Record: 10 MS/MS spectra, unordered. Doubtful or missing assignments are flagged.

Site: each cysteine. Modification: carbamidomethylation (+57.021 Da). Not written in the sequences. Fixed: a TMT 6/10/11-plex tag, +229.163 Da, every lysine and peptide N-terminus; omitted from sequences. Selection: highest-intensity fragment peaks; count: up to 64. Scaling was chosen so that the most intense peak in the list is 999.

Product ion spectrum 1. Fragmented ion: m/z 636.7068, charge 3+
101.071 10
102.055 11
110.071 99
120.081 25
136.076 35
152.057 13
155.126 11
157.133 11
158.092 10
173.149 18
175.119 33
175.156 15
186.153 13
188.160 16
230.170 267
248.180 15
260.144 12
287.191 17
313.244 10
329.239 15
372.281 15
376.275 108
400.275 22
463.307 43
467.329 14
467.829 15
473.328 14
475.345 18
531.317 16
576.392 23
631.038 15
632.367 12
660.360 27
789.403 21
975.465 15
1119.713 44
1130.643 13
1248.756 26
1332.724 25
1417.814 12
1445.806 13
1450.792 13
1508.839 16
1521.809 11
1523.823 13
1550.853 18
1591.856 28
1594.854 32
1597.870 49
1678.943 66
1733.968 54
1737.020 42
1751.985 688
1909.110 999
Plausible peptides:
#1 GLMEEGEKLSK - fairly high
Cleavages seen: 9 of 10
Protein match: TATA element modulatory factor (TMF1, P82094)
Protein positions: 557-567
Marked peaks: [(376.28, "y1"), (463.31, "y2"), (576.39, "y3"), (467.33, "y4++"), (1119.71, "y6"), (1248.76, "y7"), (1508.84, "y9"), (287.19, "b1"), (400.28, "b2"), (531.32, "b3"), (660.36, "b4"), (789.40, "b5"), (975.47, "b7"), (1332.72, "b8"), (1445.81, "b9"), (372.28, "a2"), (632.37, "a4"), (1417.81, "a9"), (631.04, "p-NH3+++"), (102.06, "Imm-E"), (230.17, "intact tag"), (467.83, "y4++ isotope")]

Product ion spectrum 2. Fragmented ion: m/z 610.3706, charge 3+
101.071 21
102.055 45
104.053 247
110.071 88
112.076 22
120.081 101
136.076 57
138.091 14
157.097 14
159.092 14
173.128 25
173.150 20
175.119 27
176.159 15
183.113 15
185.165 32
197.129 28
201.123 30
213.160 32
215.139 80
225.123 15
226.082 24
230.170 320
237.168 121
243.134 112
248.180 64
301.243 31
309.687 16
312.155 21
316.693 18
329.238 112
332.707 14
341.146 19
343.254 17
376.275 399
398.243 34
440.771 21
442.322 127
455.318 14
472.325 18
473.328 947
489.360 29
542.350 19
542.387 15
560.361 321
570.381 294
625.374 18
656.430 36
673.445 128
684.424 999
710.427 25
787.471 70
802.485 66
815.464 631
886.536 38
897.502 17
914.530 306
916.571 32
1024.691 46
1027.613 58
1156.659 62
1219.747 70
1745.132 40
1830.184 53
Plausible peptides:
#1 VLQNMVLELSPK - high
Cleavages seen: 11 of 11
Protein match: Nesprin-2 (SYNE2, Q8WXH0)
Protein positions: 3136-3147
Marked peaks: [(376.28, "y1"), (473.33, "y2"), (237.17, "y2++"), (560.36, "y3"), (673.45, "y4"), (802.49, "y5"), (329.24, "b1"), (442.32, "b2"), (570.38, "b3"), (684.42, "b4"), (815.46, "b5"), (914.53, "b6"), (1027.61, "b7"), (1156.66, "b8"), (455.32, "y2-H2O"), (542.35, "y3-H2O"), (897.50, "b6-NH3"), (301.24, "a1"), (542.39, "a3"), (656.43, "a4"), (787.47, "a5"), (886.54, "a6"), (173.13, "int(LS-CO)"), (183.11, "int(LS-H2O)"), (185.17, "int(VL-CO)"), (201.12, "int(LS)"), (213.16, "int(VL)"), (215.14, "int(LE-CO)"), (225.12, "int(LE-H2O)"), (243.13, "int(LE)"), (101.07, "Imm-Q"), (102.06, "Imm-E"), (104.05, "Imm-M"), (230.17, "intact tag")]

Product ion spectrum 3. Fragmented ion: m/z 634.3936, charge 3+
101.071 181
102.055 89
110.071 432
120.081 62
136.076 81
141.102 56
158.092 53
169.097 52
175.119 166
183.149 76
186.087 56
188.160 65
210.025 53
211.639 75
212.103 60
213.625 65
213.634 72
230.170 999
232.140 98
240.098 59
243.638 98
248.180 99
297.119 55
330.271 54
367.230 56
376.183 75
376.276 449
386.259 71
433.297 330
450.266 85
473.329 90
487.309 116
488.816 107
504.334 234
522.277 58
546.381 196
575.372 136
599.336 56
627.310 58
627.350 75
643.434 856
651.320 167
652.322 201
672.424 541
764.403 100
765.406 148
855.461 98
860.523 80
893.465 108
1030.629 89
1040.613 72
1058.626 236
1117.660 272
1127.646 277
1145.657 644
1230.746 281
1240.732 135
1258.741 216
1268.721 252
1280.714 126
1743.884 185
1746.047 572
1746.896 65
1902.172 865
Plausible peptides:
#1 EKSGPTSLPLGK - high
Cleavages seen: 7 of 11
Protein match: Breast carcinoma-amplified sequence 1 (BCAS1, O75363)
Protein positions: 364-375
Marked peaks: [(376.28, "y1"), (433.30, "y2"), (546.38, "y3"), (643.43, "y4"), (860.52, "b4"), (1058.63, "b6"), (1145.66, "b7"), (1258.74, "b8"), (1040.61, "b6-H2O"), (1127.65, "b7-H2O"), (1240.73, "b8-H2O"), (1030.63, "a6"), (1117.66, "a7"), (1230.75, "a8"), (102.06, "Imm-E"), (230.17, "intact tag")]

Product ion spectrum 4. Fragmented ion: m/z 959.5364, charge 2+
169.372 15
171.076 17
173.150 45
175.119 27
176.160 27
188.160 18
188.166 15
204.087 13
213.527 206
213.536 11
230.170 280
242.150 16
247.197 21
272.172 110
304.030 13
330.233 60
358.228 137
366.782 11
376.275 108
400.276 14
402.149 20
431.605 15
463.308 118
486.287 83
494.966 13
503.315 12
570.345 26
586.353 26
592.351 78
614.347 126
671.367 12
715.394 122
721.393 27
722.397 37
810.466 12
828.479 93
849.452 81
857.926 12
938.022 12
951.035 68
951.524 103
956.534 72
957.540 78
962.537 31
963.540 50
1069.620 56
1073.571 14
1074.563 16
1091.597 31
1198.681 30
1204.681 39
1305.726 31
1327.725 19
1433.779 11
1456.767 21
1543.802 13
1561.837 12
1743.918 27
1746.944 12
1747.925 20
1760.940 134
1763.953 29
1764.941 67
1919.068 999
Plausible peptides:
#1 QQQTLQLQEESK - high
Cleavages seen: 11 of 11
Protein match: Envoplakin (EVPL, Q92817)
Protein positions: 1607-1618
Marked peaks: [(376.28, "y1"), (463.31, "y2"), (592.35, "y3"), (721.39, "y4"), (849.45, "y5"), (962.54, "y6"), (358.23, "b1"), (486.29, "b2"), (614.35, "b3"), (715.39, "b4"), (828.48, "b5"), (956.53, "b6"), (1069.62, "b7"), (1073.57, "y7-NH3"), (810.47, "b5-H2O"), (330.23, "a1"), (586.35, "a3"), (230.17, "intact tag"), (957.54, "b6 isotope")]

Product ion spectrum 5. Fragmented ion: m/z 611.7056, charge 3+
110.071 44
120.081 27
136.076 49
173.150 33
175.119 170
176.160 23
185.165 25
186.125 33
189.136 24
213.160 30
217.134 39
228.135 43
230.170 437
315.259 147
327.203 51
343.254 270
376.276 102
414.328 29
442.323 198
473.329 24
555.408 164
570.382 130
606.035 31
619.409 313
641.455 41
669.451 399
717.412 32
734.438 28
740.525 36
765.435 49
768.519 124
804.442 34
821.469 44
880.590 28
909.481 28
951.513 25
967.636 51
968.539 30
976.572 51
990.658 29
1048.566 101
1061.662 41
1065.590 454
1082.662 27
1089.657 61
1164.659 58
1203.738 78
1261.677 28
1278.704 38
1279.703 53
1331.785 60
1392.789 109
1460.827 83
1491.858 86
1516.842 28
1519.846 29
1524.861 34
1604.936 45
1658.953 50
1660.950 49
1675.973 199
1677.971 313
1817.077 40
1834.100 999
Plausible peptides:
#1 LVLNVPFSDSKR - high
Cleavages seen: 10 of 11
Protein match: Protein-arginine deiminase type-1 (PADI1, Q9ULC6)
Protein positions: 199-210
Marked peaks: [(175.12, "y1"), (619.41, "y3"), (734.44, "y4"), (821.47, "y5"), (968.54, "y6"), (1065.59, "y7"), (1164.66, "y8"), (1278.70, "y9"), (343.25, "b1"), (442.32, "b2"), (555.41, "b3"), (669.45, "b4"), (768.52, "b5"), (717.41, "y4-NH3"), (804.44, "y5-NH3"), (951.51, "y6-NH3"), (1048.57, "y7-NH3"), (1261.68, "y9-NH3"), (315.26, "a1"), (414.33, "a2"), (641.46, "a4"), (740.53, "a5"), (606.04, "p-NH3+++"), (185.17, "int(VL-CO)"), (213.16, "int(VL)"), (228.14, "int(LN)"), (327.20, "int(VLN)"), (120.08, "Imm-F"), (230.17, "intact tag"), (1279.70, "y9 isotope")]

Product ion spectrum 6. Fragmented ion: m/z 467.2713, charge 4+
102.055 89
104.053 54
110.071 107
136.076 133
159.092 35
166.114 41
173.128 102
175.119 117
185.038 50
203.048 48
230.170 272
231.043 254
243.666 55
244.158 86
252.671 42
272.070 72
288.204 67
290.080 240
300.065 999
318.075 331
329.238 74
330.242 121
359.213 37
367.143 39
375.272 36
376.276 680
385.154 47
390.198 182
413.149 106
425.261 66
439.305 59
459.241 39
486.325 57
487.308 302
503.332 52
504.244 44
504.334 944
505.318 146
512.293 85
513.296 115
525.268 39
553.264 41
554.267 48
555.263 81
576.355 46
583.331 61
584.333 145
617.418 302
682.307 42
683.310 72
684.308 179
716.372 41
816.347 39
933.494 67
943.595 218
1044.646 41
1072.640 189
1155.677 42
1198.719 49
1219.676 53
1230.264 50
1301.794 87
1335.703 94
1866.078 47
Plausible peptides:
#1 ELNKEM[Oxidation]AAEK - high
Cleavages seen: 7 of 9
Protein match: Ribosome-binding protein 1 (RRBP1, Q9P2E9)
Protein positions: 725-734
Marked peaks: [(376.28, "y1"), (505.32, "y2"), (576.36, "y3"), (359.21, "b1"), (943.60, "b4"), (1072.64, "b5"), (1219.68, "b6"), (487.31, "y2-H2O"), (244.16, "y2-H2O++"), (1155.68, "b6-CH4SO"), (1044.65, "a5"), (102.06, "Imm-E"), (104.05, "Imm-M"), (230.17, "intact tag")]

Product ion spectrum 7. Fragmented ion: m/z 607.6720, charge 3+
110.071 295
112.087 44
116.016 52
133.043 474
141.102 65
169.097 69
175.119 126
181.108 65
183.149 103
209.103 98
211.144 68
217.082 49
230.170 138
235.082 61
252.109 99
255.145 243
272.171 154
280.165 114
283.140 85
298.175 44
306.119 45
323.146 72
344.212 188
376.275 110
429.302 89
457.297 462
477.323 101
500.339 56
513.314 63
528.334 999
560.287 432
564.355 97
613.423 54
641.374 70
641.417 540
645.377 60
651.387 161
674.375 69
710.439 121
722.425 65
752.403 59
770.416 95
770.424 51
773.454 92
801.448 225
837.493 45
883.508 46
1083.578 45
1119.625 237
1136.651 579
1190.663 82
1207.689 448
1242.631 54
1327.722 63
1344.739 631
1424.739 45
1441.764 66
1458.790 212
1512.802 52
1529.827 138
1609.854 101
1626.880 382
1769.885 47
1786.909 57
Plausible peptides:
#1 SQDIPLSEASSTK - fairly high
Cleavages seen: 8 of 12
Protein match: Dual oxidase maturation factor 1 (DUOXA1, Q1HG43)
Protein positions: 316-328
Marked peaks: [(376.28, "y1"), (477.32, "y2"), (564.36, "y3"), (651.39, "y4"), (722.43, "y5"), (560.29, "b3"), (770.42, "b5"), (883.51, "b6"), (230.17, "intact tag")]

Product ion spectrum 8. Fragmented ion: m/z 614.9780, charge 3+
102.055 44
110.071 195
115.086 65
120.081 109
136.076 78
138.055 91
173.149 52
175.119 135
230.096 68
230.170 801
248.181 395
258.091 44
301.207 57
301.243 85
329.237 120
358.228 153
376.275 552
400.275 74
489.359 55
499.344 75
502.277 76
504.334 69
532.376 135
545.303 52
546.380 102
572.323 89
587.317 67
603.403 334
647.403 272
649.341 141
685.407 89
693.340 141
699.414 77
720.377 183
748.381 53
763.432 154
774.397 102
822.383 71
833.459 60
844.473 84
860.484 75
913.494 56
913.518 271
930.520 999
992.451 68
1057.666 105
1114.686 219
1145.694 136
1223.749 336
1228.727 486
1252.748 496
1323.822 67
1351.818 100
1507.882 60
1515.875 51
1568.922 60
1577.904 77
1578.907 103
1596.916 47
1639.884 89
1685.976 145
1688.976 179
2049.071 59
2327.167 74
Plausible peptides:
#1 QYGDESTLAFQQAR - fairly high
Cleavages seen: 8 of 13
Marked peaks: [(175.12, "y1"), (502.28, "y4"), (649.34, "y5"), (720.38, "y6"), (833.46, "y7"), (358.23, "b1"), (693.34, "b4"), (822.38, "b5"), (992.45, "b7-H2O"), (102.06, "Imm-E"), (120.08, "Imm-F"), (136.08, "Imm-Y"), (230.17, "intact tag")]

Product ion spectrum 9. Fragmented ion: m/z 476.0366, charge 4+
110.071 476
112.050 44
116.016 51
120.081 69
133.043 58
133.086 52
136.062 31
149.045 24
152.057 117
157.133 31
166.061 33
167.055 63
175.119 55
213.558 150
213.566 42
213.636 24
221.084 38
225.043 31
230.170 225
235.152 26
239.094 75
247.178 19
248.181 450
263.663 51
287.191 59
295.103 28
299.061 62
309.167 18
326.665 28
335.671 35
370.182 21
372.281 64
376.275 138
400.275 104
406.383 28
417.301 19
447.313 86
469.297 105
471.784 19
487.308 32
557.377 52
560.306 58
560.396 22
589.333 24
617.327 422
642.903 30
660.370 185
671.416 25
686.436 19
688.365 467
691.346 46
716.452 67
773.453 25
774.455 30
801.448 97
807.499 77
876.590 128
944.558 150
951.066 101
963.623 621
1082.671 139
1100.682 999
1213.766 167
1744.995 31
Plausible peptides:
#1 DRELKALEEALR - medium
Marked peaks: [(175.12, "y1"), (617.33, "y5"), (309.17, "y5++"), (801.45, "y7"), (1100.68, "b5"), (642.90, "b7++"), (1082.67, "b5-H2O"), (471.78, "p-NH3++++"), (951.07, "p++"), (230.17, "intact tag")]

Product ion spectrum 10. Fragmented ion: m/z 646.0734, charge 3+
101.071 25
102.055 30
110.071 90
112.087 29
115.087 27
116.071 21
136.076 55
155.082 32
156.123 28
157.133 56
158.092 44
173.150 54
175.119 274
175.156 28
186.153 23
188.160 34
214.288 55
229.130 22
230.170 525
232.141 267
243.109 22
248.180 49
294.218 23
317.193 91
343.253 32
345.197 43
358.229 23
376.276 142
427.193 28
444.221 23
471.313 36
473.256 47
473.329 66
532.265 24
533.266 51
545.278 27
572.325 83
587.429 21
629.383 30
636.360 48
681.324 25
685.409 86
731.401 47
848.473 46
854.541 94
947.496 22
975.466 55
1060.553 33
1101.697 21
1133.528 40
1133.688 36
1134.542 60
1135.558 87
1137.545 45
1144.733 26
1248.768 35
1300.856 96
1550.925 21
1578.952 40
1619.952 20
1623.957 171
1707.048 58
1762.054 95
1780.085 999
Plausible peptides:
#1 KQIKDMEK - medium
Marked peaks: [(376.28, "y1"), (636.36, "y3"), (587.43, "b1"), (294.22, "b1++"), (1300.86, "b5"), (101.07, "Imm-Q"), (102.06, "Imm-E"), (230.17, "intact tag")]

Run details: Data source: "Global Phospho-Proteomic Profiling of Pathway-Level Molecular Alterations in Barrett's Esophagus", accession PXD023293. The material is from Homo sapiens. enzyme=trypsin. Instrument for these spectra: Q Exactive HF-X. These are deconvoluted peaks, so an ion of higher charge, the precursor included, can appear at its 1+ m/z.